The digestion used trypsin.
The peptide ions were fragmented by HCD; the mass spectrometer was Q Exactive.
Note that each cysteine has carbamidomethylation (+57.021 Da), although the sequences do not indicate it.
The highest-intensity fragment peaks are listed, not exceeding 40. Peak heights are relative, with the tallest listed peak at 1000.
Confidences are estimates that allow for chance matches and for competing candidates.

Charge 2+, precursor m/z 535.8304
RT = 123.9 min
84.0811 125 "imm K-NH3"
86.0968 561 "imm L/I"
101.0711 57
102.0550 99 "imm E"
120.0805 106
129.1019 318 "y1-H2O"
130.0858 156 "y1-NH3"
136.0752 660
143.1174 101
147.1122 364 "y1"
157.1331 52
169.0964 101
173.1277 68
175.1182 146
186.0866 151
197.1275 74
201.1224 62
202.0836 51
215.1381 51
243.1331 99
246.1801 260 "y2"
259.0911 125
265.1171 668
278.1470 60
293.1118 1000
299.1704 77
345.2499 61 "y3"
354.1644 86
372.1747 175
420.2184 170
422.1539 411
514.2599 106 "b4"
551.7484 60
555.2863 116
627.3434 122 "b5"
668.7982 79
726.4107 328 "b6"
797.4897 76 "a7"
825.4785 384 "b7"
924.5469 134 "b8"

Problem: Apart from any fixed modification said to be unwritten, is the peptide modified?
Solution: No reportable modification.

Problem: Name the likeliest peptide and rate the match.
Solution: RIEDLVVVK
Reliability: 0.99

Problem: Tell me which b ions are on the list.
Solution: b4, b5, b6, b7 and b8.

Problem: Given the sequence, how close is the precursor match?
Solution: That is an error of -3.1 ppm, since the calculated m/z is 535.8320.

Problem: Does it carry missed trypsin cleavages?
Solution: The enzyme failed to cut after R1, giving a count of 1.